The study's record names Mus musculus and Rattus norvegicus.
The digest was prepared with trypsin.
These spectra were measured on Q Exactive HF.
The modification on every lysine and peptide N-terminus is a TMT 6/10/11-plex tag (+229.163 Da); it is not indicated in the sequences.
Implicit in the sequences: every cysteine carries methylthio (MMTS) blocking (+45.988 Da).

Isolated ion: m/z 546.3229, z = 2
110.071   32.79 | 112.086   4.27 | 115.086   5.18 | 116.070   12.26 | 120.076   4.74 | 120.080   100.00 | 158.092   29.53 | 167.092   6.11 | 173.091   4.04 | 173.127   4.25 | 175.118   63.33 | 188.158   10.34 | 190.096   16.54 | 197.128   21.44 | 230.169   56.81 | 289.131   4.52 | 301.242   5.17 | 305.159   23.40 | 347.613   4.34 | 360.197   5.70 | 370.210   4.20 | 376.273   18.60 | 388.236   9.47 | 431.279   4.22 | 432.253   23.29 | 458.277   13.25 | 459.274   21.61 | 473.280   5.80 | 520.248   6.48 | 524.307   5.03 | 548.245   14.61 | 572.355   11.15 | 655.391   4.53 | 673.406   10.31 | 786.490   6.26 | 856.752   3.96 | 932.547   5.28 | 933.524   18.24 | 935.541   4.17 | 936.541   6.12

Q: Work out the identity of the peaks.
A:
175.118 → y1
388.236 → b2
459.274 → b3
572.355 → b4
673.406 → b5
786.490 → b6
158.092 → y1-NH3
289.131 → y2-NH3
655.391 → b5-H2O
431.279 → a3
112.086 → immonium R-NH3
230.169 → intact tag

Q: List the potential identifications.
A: GTALTLMR (confidence 0.99)

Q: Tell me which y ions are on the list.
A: y1.